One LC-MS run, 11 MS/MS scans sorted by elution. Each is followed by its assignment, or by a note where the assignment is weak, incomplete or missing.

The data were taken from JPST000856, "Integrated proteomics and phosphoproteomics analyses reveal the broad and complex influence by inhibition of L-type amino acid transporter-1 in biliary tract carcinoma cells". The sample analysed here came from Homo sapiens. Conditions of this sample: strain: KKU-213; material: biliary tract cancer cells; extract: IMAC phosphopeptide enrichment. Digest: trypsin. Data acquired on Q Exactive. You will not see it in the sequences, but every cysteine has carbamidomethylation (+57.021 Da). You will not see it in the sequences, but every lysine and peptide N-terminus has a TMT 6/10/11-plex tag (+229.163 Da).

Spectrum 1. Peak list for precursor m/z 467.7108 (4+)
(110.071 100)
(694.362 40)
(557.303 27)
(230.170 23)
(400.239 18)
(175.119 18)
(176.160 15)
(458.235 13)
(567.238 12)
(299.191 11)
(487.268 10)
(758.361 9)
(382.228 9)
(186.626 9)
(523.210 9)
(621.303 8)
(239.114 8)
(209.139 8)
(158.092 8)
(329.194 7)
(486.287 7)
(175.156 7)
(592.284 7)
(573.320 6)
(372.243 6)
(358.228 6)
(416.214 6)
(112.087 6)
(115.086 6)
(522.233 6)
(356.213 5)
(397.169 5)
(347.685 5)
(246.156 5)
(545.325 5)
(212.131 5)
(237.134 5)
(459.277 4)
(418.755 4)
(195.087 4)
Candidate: S[+79.9663]TSATDTHHVEM[+15.9949]AR (probable, 95%)
Precursor error: +0.4 ppm; Source protein: Branched-chain alpha-ketoacid dehydrogenase kinase (BCKDK, O14874); Taxon: Homo sapiens; Neutral mass: 1866.814 Da
Peaks accounted for: y1 (175.119) | y2 (246.156) | y4 (522.233) | y5 (621.303) | y6 (758.361) | b1 (397.169) | y1-17 (158.092) | y3-64 (329.194) | y4-64 (458.235) | y5-64 (557.303) | y6-64 (694.362) | b2-98 (400.239) | b3-98 (487.268) | b3-18 (567.238) | int HV-28 (209.139) | int HV (237.134) | int TH (239.114) | imm H (110.071) | imm R-17 (112.087) | cleaved tag (230.170)

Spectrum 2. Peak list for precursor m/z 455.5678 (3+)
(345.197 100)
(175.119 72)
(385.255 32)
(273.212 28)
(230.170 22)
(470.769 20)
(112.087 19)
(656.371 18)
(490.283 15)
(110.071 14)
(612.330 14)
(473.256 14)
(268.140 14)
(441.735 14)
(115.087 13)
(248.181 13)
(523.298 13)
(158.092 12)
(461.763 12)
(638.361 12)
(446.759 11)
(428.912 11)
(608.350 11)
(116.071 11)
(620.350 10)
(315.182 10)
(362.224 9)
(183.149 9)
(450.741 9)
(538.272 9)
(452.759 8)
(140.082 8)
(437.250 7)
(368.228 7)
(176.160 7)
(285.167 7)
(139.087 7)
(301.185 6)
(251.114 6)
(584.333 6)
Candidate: DQRPSS[+79.9663]PIR (probable, 85%) / DQRPS[+79.9663]SPIR (unlikely, 10%)
Precursor error: +0.3 ppm; Source protein: Zinc finger CCCH domain-containing protein 13 (ZC3H13, Q5T200); Taxon: Homo sapiens; Neutral mass: 1363.682 Da
Peaks accounted for, assuming the first: y1 (175.119) | y3 (385.255) | b1 (345.197) | b2 (473.256) | b3(2+) (315.182) | y1-17 (158.092) | y3-17 (368.228) | y6-98 (638.361) | y8-98(2+) (461.763) | b3-17 (612.330) | b6-98(2+) (441.735) | int QR (285.167) | imm R-17 (112.087) | cleaved tag (230.170)

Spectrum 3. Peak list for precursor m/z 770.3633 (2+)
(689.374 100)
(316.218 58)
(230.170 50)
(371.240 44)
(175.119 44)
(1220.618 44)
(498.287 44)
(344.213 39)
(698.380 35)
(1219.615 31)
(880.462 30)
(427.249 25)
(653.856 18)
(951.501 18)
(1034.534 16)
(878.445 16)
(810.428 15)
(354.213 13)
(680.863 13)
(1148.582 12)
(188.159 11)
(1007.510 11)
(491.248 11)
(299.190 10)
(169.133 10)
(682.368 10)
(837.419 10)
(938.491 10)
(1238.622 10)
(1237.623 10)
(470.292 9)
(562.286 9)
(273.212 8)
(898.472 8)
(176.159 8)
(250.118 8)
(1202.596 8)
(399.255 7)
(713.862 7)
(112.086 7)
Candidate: NM[+15.9949]APSQQS[+79.9663]PVR (likely, 80%) / NM[+15.9949]APS[+79.9663]QQSPVR (unlikely, 20%)
Source protein: Abl interactor 2 (ABI2, Q9NYB9); Taxon: Homo sapiens; Neutral mass: 1538.712 Da
Peaks accounted for, assuming the first: y1 (175.119) | y3 (371.240) | b1 (344.213) | b2 (491.248) | b3 (562.286) | y3-17 (354.213) | y8-98 (880.462) | y9-98 (951.501) | b2-64 (427.249) | b3-64 (498.287) | b5-64 (682.368) | b6-64 (810.428) | b7-64 (938.491) | a1 (316.218) | imm R-17 (112.086) | cleaved tag (230.170)

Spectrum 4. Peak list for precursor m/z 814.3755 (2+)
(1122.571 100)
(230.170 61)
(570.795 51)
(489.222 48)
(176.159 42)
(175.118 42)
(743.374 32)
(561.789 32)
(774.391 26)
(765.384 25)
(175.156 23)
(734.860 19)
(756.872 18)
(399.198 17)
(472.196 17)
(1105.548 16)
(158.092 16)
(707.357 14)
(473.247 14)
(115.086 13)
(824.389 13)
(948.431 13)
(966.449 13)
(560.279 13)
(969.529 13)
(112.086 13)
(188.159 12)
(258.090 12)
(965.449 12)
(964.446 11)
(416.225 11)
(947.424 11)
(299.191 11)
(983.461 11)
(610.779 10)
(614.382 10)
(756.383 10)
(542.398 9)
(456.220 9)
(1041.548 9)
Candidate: IRDT[+79.9663]SQEPCGR (possible, 50%) / IRDTS[+79.9663]QEPCGR (unlikely, 35%)
Source protein: Ankyrin-3 (ANK3, Q12955); Taxon: Homo sapiens; Neutral mass: 1626.736 Da
Peaks accounted for, assuming the first: y1 (175.118) | y4 (489.222) | b3 (614.382) | y1-17 (158.092) | y4-17 (472.196) | b7-98 (1041.548) | parent-98(2+) (765.384) | imm R-17 (112.086) | cleaved tag (230.170)

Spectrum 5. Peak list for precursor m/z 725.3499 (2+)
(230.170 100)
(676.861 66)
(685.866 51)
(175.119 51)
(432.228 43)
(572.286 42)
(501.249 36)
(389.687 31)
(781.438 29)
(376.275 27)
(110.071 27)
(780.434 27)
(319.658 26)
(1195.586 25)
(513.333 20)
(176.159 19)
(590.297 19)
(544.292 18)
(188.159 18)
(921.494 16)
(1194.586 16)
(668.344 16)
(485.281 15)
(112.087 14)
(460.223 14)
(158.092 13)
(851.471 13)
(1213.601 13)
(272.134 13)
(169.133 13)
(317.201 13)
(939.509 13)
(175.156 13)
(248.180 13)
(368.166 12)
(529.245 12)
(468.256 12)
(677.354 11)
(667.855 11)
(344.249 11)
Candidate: SDS[+79.9663]APPTPVNR (confident, 99%)
Precursor error: -0.8 ppm; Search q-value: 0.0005; Source protein: Ral GTPase-activating protein subunit beta (RALGAPB, Q86X10); Taxon: Homo sapiens; Neutral mass: 1448.685 Da
Peaks accounted for: y1 (175.119) | y4 (485.281) | y7 (780.434) | y8 (851.471) | b1 (317.201) | b2 (432.228) | y1-17 (158.092) | y2-17 (272.134) | y4-17 (468.256) | b3-98 (501.249) | b4-98 (572.286) | imm R-17 (112.087) | cleaved tag (230.170)

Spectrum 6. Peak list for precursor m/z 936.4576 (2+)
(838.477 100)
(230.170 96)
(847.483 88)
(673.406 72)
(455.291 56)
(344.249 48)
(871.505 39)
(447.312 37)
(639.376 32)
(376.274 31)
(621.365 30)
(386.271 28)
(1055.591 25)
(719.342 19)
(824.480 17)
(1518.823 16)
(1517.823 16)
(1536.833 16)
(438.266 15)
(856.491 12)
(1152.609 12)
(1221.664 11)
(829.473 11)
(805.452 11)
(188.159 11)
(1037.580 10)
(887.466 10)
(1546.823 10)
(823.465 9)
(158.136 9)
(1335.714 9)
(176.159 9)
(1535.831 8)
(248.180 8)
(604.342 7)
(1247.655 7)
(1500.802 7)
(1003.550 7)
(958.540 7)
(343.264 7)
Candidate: RS[+79.9663]PS[+79.9663]PSPTPEAK (probable, 95%)
Precursor error: +0.5 ppm; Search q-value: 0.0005; Source protein: SWI/SNF complex subunit SMARCC2 (SMARCC2, Q8TAQ2); Taxon: Homo sapiens; Neutral mass: 1870.901 Da
Peaks accounted for: y1 (376.274) | y2 (447.312) | y4 (673.406) | y6 (871.505) | y7 (958.540) | y8 (1055.591) | b1 (386.271) | y8-18 (1037.580) | y10-98 (1221.664) | b2-98 (455.291) | b4-98 (719.342) | parent-98(2+) (887.466) | cleaved tag (230.170)

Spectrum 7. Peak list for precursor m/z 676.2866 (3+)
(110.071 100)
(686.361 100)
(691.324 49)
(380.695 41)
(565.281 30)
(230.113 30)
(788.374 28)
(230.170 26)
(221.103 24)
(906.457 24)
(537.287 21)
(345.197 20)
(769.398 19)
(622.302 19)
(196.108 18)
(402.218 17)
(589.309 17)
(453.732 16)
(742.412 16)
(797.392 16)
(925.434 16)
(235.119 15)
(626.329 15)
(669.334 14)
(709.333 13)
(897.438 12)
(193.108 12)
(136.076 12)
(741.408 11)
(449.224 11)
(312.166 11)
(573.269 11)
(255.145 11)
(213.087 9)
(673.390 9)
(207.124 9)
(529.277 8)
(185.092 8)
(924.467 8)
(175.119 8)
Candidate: DGYGS[+79.9663]PHHT[+79.9663]PPYGPR (confident, 99%)
Precursor error: +2.0 ppm; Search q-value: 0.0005; Source protein: M-phase-specific PLK1-interacting protein (MPLKIP, Q8TAP9); Taxon: Homo sapiens; Neutral mass: 2025.838 Da
Peaks accounted for: y1 (175.119) | y5 (589.309) | y6 (686.361) | b1 (345.197) | b2 (402.218) | b3 (565.281) | b4 (622.302) | y2-17 (255.145) | y3-17 (312.166) | y6-17 (669.334) | y7-98 (769.398) | y8-98 (906.457) | y8-98(2+) (453.732) | b5-98 (691.324) | b6-98 (788.374) | b7-98 (925.434) | a3 (537.287) | int PH-28 (207.124) | int PH (235.119) | imm H (110.071) | imm Y (136.076) | cleaved tag (230.170)

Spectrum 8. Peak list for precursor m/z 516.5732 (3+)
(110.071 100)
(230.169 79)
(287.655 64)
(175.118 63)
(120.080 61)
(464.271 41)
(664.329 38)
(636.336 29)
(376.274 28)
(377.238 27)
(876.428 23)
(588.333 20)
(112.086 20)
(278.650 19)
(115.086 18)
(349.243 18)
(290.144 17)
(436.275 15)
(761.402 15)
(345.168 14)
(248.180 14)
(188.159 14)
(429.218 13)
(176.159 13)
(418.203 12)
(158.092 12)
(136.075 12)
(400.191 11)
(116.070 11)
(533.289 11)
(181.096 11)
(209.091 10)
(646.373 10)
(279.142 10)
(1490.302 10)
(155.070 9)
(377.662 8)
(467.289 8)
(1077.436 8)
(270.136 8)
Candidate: FSLS[+79.9663]DDQRDR (confident, 98%)
Precursor error: -0.1 ppm; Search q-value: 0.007; Source protein: Ankyrin repeat domain-containing protein 11 (ANKRD11, Q6UB99); Taxon: Homo sapiens; Neutral mass: 1546.698 Da
Peaks accounted for: y1 (175.118) | y2 (290.144) | y4(2+) (287.655) | y5(2+) (345.168) | b1 (377.238) | b2 (464.271) | y1-17 (158.092) | y3-17 (429.218) | y4-18(2+) (278.650) | y4-17(2+) (279.142) | b4-98 (646.373) | b5-98 (761.402) | b6-98 (876.428) | a1 (349.243) | a2 (436.275) | int DQR (400.191) | imm R-17 (112.086) | imm F (120.080) | cleaved tag (230.169)

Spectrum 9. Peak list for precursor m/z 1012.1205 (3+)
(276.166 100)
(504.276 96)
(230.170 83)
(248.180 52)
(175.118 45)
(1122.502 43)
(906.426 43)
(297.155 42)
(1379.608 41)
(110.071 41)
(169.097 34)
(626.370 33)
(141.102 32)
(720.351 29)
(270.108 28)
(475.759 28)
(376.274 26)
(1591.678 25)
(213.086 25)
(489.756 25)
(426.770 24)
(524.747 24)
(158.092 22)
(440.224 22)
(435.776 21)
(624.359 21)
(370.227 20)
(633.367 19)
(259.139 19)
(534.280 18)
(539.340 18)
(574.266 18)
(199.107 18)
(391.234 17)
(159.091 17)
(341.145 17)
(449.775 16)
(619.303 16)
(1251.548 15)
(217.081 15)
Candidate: RRS[+79.9663]ST[+79.9663]VAPAQPDGAESEWTDVETR (unlikely, 35%) / RRS[+79.9663]S[+79.9663]TVAPAQPDGAESEWTDVETR (unlikely, 30%) / RRSS[+79.9663]T[+79.9663]VAPAQPDGAESEWTDVETR (unlikely, 30%)
Source protein: Kinesin-like protein KIF23 (KIF23, Q02241); Taxon: Homo sapiens; Neutral mass: 3033.340 Da
Peaks accounted for, assuming the first: y1 (175.118) | y2 (276.166) | y4 (504.276) | y5 (619.303) | y6 (720.351) | y7 (906.426) | y9 (1122.502) | y10 (1251.548) | y12 (1379.608) | y14 (1591.678) | b7(2+) (574.266) | y1-17 (158.092) | y2-17 (259.139) | b5-98(2+) (440.224) | b6-98(2+) (489.756) | int AP-28 (141.102) | int AP (169.097) | int PD (213.086) | int ES (217.081) | int PDG (270.108) | int PAQ (297.155) | int QPD (341.145) | imm W (159.091) | cleaved tag (230.170)

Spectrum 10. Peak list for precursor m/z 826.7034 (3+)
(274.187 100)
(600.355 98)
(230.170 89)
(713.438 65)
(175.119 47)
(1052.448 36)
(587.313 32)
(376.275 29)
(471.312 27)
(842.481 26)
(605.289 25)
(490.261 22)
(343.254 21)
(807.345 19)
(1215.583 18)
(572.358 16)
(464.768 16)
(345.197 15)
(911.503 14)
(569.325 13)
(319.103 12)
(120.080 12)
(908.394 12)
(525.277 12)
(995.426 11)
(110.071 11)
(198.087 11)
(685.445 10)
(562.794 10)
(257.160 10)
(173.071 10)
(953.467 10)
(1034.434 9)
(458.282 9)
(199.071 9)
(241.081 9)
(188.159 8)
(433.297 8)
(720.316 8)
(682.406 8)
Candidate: LQELES[+79.9663]CSGLGSTSDDTDVR (likely, 65%) / LQELESCS[+79.9663]GLGSTSDDTDVR (unlikely, 30%)
Source protein: GTPase-activating protein and VPS9 domain-containing protein 1 (GAPVD1, Q14C86); Taxon: Homo sapiens; Neutral mass: 2477.088 Da
Peaks accounted for, assuming the first: y1 (175.119) | y2 (274.187) | y4 (490.261) | y5 (605.289) | y6 (720.316) | y7 (807.345) | y8 (908.394) | y9 (995.426) | y10 (1052.448) | b1 (343.254) | b2 (471.312) | b3 (600.355) | b4 (713.438) | b5 (842.481) | y2-17 (257.160) | y10-18 (1034.434) | b6-98 (911.503) | b9-98 (1215.583) | a3 (572.358) | a4 (685.445) | cleaved tag (230.170)

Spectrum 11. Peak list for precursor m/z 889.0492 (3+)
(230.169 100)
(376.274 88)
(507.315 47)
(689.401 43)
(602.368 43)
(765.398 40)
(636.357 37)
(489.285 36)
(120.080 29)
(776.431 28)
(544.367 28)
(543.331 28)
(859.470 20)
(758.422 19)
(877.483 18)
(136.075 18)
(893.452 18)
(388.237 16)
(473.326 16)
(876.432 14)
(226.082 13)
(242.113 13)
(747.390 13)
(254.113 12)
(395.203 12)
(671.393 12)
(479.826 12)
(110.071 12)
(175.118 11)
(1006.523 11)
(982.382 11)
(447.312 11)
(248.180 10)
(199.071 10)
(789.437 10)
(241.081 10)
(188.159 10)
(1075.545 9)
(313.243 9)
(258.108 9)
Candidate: SATLSSTES[+79.9663]TAS[+79.9663]EMQEEMK (possible, 55%) / SATLSSTES[+79.9663]T[+79.9663]ASEMQEEMK (unlikely, 30%) / SATLSSTEST[+79.9663]AS[+79.9663]EMQEEMK (unlikely, 15%)
Source protein: A-kinase anchor protein 12 (AKAP12, Q02952); Taxon: Homo sapiens; Neutral mass: 2664.126 Da
Peaks accounted for, assuming the first: y1 (376.274) | y2 (507.315) | y3 (636.357) | y4 (765.398) | y5 (893.452) | b2 (388.237) | b3 (489.285) | b4 (602.368) | b5 (689.401) | b6 (776.431) | b7 (877.483) | b8 (1006.523) | y4-18 (747.390) | y5-17 (876.432) | b5-18 (671.393) | b6-18 (758.422) | b7-18 (859.470) | b9-98 (1075.545) | int QE (258.108) | cleaved tag (230.169)